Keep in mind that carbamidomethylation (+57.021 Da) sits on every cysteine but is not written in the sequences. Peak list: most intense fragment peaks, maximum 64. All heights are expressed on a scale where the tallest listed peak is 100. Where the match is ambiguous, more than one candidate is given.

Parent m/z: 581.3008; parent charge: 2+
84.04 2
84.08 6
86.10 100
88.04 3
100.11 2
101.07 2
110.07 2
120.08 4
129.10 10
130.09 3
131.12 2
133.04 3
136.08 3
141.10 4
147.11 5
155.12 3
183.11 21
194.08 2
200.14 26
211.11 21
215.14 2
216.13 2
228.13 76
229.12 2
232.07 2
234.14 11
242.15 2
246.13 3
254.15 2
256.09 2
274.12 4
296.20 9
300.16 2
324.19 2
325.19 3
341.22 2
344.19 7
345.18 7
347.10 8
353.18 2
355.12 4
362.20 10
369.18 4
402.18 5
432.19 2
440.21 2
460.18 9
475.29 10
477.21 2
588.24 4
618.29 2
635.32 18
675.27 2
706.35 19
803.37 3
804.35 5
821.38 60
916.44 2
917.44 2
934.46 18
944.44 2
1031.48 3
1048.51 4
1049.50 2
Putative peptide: LNIN[Deamidated]ACLQSK [firm, 99%]
Formula: C48H84N14O17S
Precursor error: +0.9 ppm
Matched intensity: 85%
Bond coverage: 9 of 9
Residues whose order the peaks leave open: none
Fragment ions: 84.04 (immonium Q-17); 84.08 (immonium K-17); 86.10 (immonium L/I); 101.07 (immonium Q); 129.10 (y_1-18); 130.09 (y_1-17); 133.04 (immonium C(cam)); 147.11 (y_1); 200.14 (a_2); 211.11 (b_2-17); 216.13 (y_2-18); 228.13 (b_2); 229.12 (IN[Deamidated] internal); 232.07 (AC internal); 234.14 (y_2); 242.15 (LQ internal); 246.13 (CL-28 internal); 274.12 (CL internal); 300.16 (IN[Deamidated]A internal); 324.19 (b_3-17); 341.22 (b_3); 344.19 (y_3-18); 345.18 (y_3-17); 347.10 (N[Deamidated]AC internal); 362.20 (y_3); 402.18 (CLQ internal); 460.18 (IN[Deamidated]AC internal); 475.29 (y_4); 618.29 (y_5-17); 635.32 (y_5); 706.35 (y_6); 803.37 (y_7-18); 804.35 (y_7-17); 821.38 (y_7); 917.44 (y_8-17); 934.46 (y_8); 1031.48 (y_9-17); 1048.51 (y_9); 1049.50 (y_9 13C)

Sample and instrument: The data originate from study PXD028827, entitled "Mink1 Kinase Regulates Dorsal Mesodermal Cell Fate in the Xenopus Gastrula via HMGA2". Taxonomy: Xenopus tropicalis. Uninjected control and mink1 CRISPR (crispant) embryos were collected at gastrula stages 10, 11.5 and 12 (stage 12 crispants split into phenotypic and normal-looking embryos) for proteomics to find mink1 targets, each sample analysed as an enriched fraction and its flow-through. Sample conditions: material: whole embryo lysate, soluble fraction; genotype: mink1 crispant; treatment: Cas9 with mink1 sgRNA injection; time: stage 10. The mass spectrometer was LTQ Orbitrap Elite.